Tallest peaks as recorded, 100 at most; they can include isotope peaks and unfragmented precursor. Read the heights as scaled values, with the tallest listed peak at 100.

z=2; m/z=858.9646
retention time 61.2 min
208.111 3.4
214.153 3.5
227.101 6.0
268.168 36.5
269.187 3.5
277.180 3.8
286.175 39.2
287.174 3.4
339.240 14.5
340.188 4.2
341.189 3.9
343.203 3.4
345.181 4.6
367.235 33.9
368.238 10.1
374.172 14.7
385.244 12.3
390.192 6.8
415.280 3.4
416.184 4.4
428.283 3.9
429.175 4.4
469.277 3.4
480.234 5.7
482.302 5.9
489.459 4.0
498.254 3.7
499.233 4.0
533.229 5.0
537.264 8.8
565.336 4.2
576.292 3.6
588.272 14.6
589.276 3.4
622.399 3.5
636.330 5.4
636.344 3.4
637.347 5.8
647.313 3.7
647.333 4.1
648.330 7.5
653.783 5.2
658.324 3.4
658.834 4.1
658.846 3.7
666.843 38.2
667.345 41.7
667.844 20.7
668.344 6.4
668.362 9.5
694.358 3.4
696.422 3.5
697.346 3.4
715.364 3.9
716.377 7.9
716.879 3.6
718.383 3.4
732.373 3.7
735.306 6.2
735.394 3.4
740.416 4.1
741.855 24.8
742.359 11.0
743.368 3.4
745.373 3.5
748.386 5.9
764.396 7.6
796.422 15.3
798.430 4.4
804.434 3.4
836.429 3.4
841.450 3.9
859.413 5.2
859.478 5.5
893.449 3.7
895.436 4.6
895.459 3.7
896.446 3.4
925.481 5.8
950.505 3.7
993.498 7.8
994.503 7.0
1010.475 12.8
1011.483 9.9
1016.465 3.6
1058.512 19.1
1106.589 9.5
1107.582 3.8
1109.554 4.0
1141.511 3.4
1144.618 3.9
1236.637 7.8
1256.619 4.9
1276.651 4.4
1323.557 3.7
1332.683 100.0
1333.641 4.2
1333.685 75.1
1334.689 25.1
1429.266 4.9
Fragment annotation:
y3: 390.192
y4: 537.264
y5: 636.330
y6: 764.396
y8: 993.498
y9: 1106.589
y11: 1332.683
y11++: 666.843
y12++: 716.377
b3: 286.175
b4: 385.244
b5: 482.302
y11-NH3++: 658.324
b3-H2O: 268.168
b4-H2O: 367.235
int(PE): 227.101
int(PEL): 340.188
int(PELTQQ): 697.346
b4-H2O isotope: 368.238
y11++ isotope: 667.345
y11++ 2nd isotope: 667.844
y11++ 3rd isotope: 668.344
y12++ isotope: 716.879
y8 isotope: 994.503
y11 isotope: 1333.685
y11 2nd isotope: 1334.689
Best candidate: ALTVPELTQQVFD[Carbamidomethyl]AK
Conf.: favoured
Measured neutral mass: 1715.915 Da

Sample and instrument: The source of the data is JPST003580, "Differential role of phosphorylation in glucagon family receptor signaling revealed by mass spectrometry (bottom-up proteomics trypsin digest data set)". This one is from Homo sapiens. Sample details: strain: FreeStyle 293-F; material: cells; treatment: glucagon (1-29); dose: 1 µM; time: 10 min. The digest was prepared with trypsin.